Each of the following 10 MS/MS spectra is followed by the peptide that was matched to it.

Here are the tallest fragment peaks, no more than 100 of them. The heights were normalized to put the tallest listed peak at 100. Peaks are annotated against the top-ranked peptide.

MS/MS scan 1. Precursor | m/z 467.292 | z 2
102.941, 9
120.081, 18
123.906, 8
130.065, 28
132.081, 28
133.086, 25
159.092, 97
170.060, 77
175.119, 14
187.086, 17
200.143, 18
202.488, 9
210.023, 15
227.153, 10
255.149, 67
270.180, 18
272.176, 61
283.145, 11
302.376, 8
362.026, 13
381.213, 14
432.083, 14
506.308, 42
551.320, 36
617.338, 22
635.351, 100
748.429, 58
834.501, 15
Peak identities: 551.320 = y5, 120.081 = immonium F, 270.180 = b3, 834.501 = y8, 381.213 = y3
Shortlist:
  VGLLGLSFK (fairly high)
PTMs: none
Chemical formula: C45H76N10O11
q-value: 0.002
Neutral mass: 932.569 Da

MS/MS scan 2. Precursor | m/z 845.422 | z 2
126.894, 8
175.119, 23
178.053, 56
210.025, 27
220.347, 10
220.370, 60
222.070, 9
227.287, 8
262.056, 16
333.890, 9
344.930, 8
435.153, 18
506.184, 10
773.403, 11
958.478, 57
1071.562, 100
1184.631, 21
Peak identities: 1071.562 = y9, 958.478 = y8, 175.119 = y1, 1184.631 = y10, 435.153 = b4, 773.403 = y6, 506.184 = b5
Shortlist:
  ASEM[Oxidation]AILNANYIAHR (fairly high)
PTMs: oxidation on M4
Chemical formula: C72H116N22O23S
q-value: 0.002
Neutral mass: 1688.829 Da

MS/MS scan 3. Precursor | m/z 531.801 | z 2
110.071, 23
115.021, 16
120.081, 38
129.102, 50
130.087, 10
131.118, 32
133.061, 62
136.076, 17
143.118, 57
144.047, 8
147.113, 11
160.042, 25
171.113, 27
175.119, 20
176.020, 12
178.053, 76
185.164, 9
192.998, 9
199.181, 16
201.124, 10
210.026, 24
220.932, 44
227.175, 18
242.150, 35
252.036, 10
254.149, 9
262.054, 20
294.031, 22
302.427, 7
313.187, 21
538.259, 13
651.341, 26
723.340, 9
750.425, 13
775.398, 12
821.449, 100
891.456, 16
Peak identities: 821.449 = y7, 242.150 = b2, 651.341 = y5, 313.187 = b3, 175.119 = y1, 136.076 = immonium Y, 750.425 = y6, 538.259 = y4
Shortlist:
  IQAVLAEYR (high)
PTMs: none
Chemical formula: C48H79N13O14
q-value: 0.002
Neutral mass: 1061.587 Da

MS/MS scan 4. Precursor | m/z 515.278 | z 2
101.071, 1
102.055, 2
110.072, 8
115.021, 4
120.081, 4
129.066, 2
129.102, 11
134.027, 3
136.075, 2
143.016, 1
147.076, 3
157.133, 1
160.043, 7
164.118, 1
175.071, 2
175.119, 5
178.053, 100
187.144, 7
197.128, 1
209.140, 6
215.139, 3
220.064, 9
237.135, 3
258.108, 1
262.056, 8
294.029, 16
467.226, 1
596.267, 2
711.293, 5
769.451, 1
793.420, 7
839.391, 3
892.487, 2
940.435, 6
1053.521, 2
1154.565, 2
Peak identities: 110.072 = immonium H, 793.420 = y7, 209.140 = a2, 175.119 = y1, 120.081 = immonium F, 237.135 = b2, 102.055 = immonium E, 892.487 = y8
Shortlist:
  HVASLFAER (fairly high)
PTMs: none
Chemical formula: C46H72N14O13
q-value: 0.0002
Neutral mass: 1028.541 Da

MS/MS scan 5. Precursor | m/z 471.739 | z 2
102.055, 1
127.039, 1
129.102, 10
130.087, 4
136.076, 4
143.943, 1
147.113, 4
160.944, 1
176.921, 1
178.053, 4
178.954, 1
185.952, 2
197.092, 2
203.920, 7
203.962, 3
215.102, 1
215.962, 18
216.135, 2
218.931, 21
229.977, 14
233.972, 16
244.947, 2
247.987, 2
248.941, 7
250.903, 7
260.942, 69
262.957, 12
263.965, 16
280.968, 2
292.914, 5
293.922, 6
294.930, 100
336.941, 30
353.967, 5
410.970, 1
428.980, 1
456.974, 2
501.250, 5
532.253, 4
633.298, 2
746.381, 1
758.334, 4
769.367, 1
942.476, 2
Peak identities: 129.102 = y1-H2O, 532.253 = b4, 136.076 = immonium Y, 130.087 = y1-NH3, 147.113 = y1, 633.298 = b5
Shortlist:
  RYPDTYK (fairly high)
PTMs: none
Chemical formula: C43H63N11O13
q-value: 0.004
Neutral mass: 941.463 Da

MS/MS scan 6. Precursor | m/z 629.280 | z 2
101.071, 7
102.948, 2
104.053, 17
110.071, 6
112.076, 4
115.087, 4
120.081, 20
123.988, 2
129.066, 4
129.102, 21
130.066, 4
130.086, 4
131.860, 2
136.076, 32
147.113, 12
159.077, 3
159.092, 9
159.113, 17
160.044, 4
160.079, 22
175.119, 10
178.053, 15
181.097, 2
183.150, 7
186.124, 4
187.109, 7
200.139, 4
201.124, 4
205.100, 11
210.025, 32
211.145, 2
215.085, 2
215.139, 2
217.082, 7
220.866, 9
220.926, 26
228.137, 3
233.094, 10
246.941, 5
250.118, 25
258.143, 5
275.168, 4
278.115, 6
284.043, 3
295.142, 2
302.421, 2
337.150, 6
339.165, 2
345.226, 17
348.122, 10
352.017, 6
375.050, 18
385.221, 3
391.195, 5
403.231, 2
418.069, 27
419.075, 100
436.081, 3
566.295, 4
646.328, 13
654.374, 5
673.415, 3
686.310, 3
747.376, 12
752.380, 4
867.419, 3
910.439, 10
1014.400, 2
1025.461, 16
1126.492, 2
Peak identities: 136.076 = immonium Y, 345.226 = y3, 104.053 = immonium M, 1025.461 = y8, 646.328 = y5, 747.376 = y6, 205.100 = a2, 910.439 = y7, 175.119 = y1, 348.122 = b3, 233.094 = b2, 159.092 = immonium W, 215.085 = b2-H2O
Shortlist:
  MTDYTWDGIR (high)
PTMs: none
Chemical formula: C55H80N14O18S
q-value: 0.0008
Neutral mass: 1256.545 Da

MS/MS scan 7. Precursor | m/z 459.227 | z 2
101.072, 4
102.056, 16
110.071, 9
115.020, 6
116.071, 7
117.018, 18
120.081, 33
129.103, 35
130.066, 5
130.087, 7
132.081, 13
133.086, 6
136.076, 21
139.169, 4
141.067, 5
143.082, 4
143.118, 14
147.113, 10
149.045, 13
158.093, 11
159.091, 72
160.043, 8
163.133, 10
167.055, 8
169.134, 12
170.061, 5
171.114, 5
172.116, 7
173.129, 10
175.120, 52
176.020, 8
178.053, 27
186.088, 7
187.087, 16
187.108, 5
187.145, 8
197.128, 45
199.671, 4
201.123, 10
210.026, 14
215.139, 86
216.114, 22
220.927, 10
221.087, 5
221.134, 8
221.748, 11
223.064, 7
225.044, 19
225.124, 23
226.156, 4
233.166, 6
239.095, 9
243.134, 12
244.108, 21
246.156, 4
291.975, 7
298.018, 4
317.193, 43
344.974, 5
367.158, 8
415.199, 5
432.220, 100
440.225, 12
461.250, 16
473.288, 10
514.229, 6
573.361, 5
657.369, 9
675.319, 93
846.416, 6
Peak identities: 432.220 = y4, 675.319 = y6, 215.139 = a2, 159.091 = immonium W, 175.120 = y1, 317.193 = y3, 225.124 = b2-H2O, 216.114 = internal GW-CO, 244.108 = internal GW, 102.056 = a1, 143.118 = internal LG-CO, 243.134 = b2, 158.093 = y1-NH3, 171.114 = internal LG, 246.156 = y2, 143.082 = internal AA
Shortlist:
  ELGWDAAR (fairly high)
PTMs: none
Chemical formula: C40H60N12O13
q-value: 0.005
Neutral mass: 916.439 Da

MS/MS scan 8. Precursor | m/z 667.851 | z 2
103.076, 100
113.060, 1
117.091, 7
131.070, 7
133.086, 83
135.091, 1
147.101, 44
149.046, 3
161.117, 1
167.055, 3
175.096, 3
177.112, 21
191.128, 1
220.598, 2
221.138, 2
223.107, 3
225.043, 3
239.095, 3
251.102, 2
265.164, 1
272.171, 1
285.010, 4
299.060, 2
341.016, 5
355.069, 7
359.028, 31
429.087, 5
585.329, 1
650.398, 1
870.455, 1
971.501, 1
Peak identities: 223.107 = a2, 251.102 = b2, 971.501 = y9, 870.455 = y8, 585.329 = y5, 272.171 = y2
Shortlist:
  SYLTDAVAELPR (fairly high)
PTMs: none
Chemical formula: C59H95N15O20
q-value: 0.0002
Neutral mass: 1333.687 Da

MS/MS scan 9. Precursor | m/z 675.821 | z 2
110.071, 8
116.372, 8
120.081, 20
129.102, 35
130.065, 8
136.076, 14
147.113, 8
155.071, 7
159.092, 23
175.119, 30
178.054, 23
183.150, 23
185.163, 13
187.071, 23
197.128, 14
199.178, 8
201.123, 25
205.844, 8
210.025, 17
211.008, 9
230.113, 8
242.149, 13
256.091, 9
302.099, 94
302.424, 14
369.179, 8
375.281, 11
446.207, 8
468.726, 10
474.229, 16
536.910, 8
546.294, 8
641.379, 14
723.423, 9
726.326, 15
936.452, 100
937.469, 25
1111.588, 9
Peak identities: 936.452 = y8, 302.099 = b3, 175.119 = y1, 201.123 = internal LS, 187.071 = b2, 120.081 = immonium F, 726.326 = y6, 468.726 = y8++
Shortlist:
  ADDIPLSMFEGR (fairly high)
PTMs: none
Chemical formula: C58H91N15O20S
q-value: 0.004
Neutral mass: 1349.627 Da

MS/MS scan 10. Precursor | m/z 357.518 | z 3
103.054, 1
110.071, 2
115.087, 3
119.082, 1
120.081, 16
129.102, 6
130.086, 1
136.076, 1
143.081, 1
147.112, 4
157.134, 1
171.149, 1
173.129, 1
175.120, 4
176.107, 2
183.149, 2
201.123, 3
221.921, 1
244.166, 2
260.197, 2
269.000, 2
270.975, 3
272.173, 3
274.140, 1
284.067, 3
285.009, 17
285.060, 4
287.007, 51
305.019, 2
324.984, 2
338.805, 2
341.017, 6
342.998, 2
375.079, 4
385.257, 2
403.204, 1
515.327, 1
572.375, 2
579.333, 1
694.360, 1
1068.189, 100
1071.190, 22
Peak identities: 120.081 = immonium F, 175.120 = y1, 272.173 = y2, 385.257 = y3, 110.071 = immonium H, 694.360 = y6, 403.204 = y7-NH3++, 579.333 = y5
Shortlist:
  FTQDGHLPR (fairly high)
PTMs: none
Chemical formula: C47H71N15O14
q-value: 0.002
Neutral mass: 1069.532 Da

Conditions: Peptides were produced with trypsin as the protease. The data come from Orbitrap Fusion. Fragments with a clear isotope pattern were recalculated as singly charged ions.